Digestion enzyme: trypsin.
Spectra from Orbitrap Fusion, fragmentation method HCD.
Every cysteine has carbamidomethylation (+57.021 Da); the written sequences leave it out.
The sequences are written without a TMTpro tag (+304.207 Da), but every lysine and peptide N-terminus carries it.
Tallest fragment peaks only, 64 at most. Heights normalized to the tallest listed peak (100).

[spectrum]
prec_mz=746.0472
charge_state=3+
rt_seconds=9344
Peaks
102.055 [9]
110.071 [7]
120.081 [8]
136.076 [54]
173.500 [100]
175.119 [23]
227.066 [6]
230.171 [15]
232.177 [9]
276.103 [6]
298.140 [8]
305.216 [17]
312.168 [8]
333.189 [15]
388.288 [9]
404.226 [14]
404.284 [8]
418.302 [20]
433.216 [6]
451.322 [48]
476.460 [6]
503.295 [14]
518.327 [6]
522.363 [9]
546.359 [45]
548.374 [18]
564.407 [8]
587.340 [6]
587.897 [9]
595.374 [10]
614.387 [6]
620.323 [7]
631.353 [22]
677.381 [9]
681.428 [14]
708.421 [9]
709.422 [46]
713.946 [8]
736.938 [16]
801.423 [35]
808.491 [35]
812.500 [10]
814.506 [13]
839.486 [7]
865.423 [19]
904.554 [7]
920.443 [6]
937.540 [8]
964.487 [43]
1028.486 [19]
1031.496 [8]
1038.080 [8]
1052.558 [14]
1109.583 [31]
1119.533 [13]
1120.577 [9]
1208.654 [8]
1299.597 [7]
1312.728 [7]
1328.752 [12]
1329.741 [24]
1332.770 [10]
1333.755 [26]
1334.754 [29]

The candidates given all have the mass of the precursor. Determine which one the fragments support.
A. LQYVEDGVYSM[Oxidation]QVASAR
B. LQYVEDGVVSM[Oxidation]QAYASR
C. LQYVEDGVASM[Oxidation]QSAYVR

A

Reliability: confident
Fragment assignments: 102.055 -> E immonium, 136.076 -> Y immonium, 175.119 -> y1, 305.216 -> tag ion, 333.189 -> y3, 404.226 -> y4, 418.302 -> b1, 433.216 -> y8^2, 503.295 -> y5, 546.359 -> b2, 631.353 -> y6, 681.428 -> a3, 709.422 -> b3, 801.423 -> y8-64, 808.491 -> b4, 865.423 -> y8, 937.540 -> b5, 964.487 -> y9-64, 1028.486 -> y9, 1052.558 -> b6, 1109.583 -> b7, 1120.577 -> y11-64, 1208.654 -> b8, 1299.597 -> y12